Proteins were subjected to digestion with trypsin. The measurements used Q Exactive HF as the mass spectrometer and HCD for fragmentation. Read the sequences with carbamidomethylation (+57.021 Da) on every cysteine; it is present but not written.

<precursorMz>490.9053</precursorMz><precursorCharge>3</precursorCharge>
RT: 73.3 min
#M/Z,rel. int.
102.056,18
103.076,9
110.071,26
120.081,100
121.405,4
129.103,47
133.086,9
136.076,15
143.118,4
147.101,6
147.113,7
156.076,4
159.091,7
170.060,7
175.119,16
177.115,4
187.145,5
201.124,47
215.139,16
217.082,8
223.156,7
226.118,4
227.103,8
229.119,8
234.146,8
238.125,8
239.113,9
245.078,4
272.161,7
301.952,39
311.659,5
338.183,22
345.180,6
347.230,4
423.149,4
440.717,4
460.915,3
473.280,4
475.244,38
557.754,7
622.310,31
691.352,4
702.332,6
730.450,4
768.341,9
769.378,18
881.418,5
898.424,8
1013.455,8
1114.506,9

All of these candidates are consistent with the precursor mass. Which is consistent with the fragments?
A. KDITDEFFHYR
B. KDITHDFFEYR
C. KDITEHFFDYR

Answer: A, KDITDEFFHYR.

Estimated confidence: 99%
Peak labels:
175.119,y1
338.183,y2
475.244,y3
238.125,y3++
622.310,y4
311.659,y4++
769.378,y5
898.424,y6
1013.455,y7
1114.506,y8
557.754,y8++
702.332,b6
226.118,b2-H2O
227.103,b2-NH3
187.145,IT-CO internal
201.124,DI-CO internal
215.139,IT internal
217.082,TD internal
229.119,DI internal
245.078,DE internal
102.056,imm(E)
110.071,imm(H)
120.081,imm(F)
136.076,imm(Y)